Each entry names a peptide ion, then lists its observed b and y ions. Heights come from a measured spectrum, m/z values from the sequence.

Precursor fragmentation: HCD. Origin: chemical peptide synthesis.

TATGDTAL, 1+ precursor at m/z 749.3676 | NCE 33
```text
173.092 (100) [b2],
203.139 (17) [y2],
274.140 (35) [b3],
446.188 (71) [b5],
547.236 (24) [b6],
577.283 (13) [y6],
618.273 (16) [b7]
```

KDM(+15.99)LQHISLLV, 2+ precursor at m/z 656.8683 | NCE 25
```text
118.086 (2) [y1],
231.170 (12) [y2],
244.129 (1) [b2],
344.254 (1) [y3],
385.187 (3) [b6^2],
431.286 (3) [y4],
441.729 (6) [b7^2],
485.245 (19) [b8^2],
504.249 (1) [b4],
541.787 (58) [b9^2],
544.370 (1) [y5],
598.329 (100) [b10^2],
632.307 (3) [b5],
681.429 (4) [y6],
769.366 (5) [b6],
882.450 (10) [b7],
969.482 (4) [b8],
1082.566 (6) [b9],
1184.634 (2) [y10]
```

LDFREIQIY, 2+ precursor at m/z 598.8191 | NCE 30
```text
182.081 (49) [y1],
229.118 (12) [b2],
295.165 (28) [y2],
331.169 (2) [b5^2],
387.711 (6) [b6^2],
423.224 (1) [y3],
451.740 (21) [b7^2],
508.282 (2) [b8^2],
532.288 (3) [b4],
661.330 (11) [b5],
774.414 (30) [b6],
821.452 (1) [y6],
902.473 (100) [b7],
968.520 (4) [y7],
1015.557 (21) [b8],
1083.547 (3) [y8]
```

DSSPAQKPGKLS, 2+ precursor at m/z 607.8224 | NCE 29
```text
203.066 (5) [b2],
219.134 (9) [y2],
290.098 (3) [b3],
347.229 (1) [y3],
387.151 (2) [b4],
404.250 (1) [y4],
414.751 (2) [y8^2],
458.188 (3) [b5],
463.277 (100) [y9^2],
498.759 (3) [b10^2],
501.303 (21) [y5],
506.793 (31) [y10^2],
550.309 (15) [y11^2],
555.301 (19) [b11^2],
586.247 (5) [b6],
629.398 (11) [y6],
714.342 (2) [b7],
757.457 (6) [y7],
828.494 (8) [y8],
925.547 (27) [y9],
996.511 (5) [b10],
1012.579 (2) [y10]
```

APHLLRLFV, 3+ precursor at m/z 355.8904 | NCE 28
```text
118.086 (30) [y1],
169.097 (7) [b2],
265.155 (7) [y2],
306.156 (13) [b3],
344.716 (59) [b6^2],
401.258 (22) [b7^2],
419.240 (4) [b4],
449.287 (90) [y7^2],
474.793 (10) [b8^2],
497.813 (39) [y8^2],
534.340 (13) [y4],
647.424 (48) [y5],
688.425 (7) [b6],
760.508 (100) [y6],
801.509 (10) [b7],
897.567 (25) [y7]
```

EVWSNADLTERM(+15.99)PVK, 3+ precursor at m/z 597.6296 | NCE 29
```text
147.113 (11) [y1],
229.118 (10) [b2],
343.234 (4) [y3],
388.210 (1) [y6^2],
438.734 (2) [y7^2],
495.276 (9) [y8^2],
552.790 (9) [y9^2],
588.308 (26) [y10^2],
645.330 (38) [y11^2],
646.370 (4) [y5],
651.310 (3) [b11^2],
687.310 (2) [b6],
688.846 (100) [y12^2],
775.413 (3) [y6],
781.885 (86) [y13^2],
831.419 (4) [y14^2],
876.461 (5) [y7],
989.545 (3) [y8],
1104.572 (2) [y9]
```

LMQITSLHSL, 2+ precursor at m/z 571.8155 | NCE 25
```text
110.071 (5) [imm H],
132.102 (26) [y1],
219.134 (36) [y2],
245.132 (44) [b2],
329.182 (5) [y6^2],
356.193 (19) [y3],
373.190 (69) [b3],
449.753 (30) [y8^2],
469.277 (8) [y4],
486.274 (15) [b4],
506.268 (16) [b9^2],
515.273 (35) [y9^2],
556.309 (38) [y5],
587.322 (5) [b5],
657.357 (93) [y6],
770.441 (77) [y7],
787.438 (4) [b7],
898.499 (100) [y8],
1011.529 (4) [b9],
1029.540 (16) [y9]
```

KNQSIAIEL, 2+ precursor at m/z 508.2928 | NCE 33
```text
132.102 (54) [y1],
261.145 (13) [y2],
286.164 (4) [b5^2],
321.682 (6) [b6^2],
371.204 (7) [b3],
374.229 (3) [y3],
458.236 (9) [b4],
571.320 (30) [b5],
642.357 (100) [b6],
755.441 (53) [b7],
884.484 (19) [b8]
```

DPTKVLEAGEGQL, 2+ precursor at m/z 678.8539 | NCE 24
```text
132.102 (11) [y1],
213.087 (8) [b2],
260.160 (26) [y2],
314.135 (15) [b3],
317.182 (36) [y3],
427.735 (3) [b8^2],
442.230 (30) [b4],
446.225 (8) [y4],
456.245 (5) [b9^2],
503.246 (48) [y5],
520.767 (45) [b10^2],
541.298 (40) [b5],
549.277 (38) [b11^2],
572.814 (4) [y11^2],
574.283 (73) [y6],
613.307 (100) [b12^2],
621.340 (12) [y12^2],
654.382 (100) [b6],
703.326 (47) [y7],
783.425 (94) [b7],
816.410 (18) [y8],
854.462 (81) [b8],
911.483 (26) [b9],
915.478 (9) [y9],
1040.526 (70) [b10],
1043.573 (6) [y10],
1097.547 (31) [b11],
1144.621 (4) [y11],
1225.606 (12) [b12]
```

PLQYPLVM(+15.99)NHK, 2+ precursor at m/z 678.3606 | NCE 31
```text
147.113 (4) [y1],
211.144 (44) [b2],
284.172 (9) [y2],
339.203 (100) [b3],
398.215 (7) [y3],
427.731 (12) [y7^2],
502.266 (19) [b4],
509.263 (4) [y8^2],
545.250 (13) [y4],
573.292 (2) [y9^2],
599.319 (1) [b5],
629.834 (2) [y10^2],
644.318 (10) [y5],
757.403 (5) [y6],
854.455 (87) [y7],
1017.519 (27) [y8],
1145.577 (7) [y9],
1258.661 (3) [y10]
```